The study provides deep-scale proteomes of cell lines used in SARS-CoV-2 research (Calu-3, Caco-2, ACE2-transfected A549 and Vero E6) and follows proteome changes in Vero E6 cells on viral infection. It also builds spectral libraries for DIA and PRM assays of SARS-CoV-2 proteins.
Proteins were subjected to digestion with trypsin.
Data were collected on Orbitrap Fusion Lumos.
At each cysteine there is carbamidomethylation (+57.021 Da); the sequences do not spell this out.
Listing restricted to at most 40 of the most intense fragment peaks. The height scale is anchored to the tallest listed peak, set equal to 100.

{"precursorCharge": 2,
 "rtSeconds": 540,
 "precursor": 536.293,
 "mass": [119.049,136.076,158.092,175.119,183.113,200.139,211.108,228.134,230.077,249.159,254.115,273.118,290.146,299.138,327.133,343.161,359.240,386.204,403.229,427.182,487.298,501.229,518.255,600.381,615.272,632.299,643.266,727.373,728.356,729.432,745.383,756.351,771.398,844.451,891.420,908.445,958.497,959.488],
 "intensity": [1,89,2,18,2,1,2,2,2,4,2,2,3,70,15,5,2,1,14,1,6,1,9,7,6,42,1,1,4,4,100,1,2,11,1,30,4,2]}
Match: LNDELQALR (0.90)
Elemental formula: C45H78N14O16
Monoisotopic mass: 1070.5720 Da
Backbone bonds with an ion: 7 of 8
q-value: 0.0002
Neutral mass: 1070.571 Da
Order taken from the database: A7-L8
Matched peaks:
158.092  y1-NH3
175.119  y1
200.139  a2
211.108  b2-NH3
228.134  b2
343.161  b3
359.240  y3
487.298  y4
600.381  y5
729.432  y6
844.451  y7
958.497  y8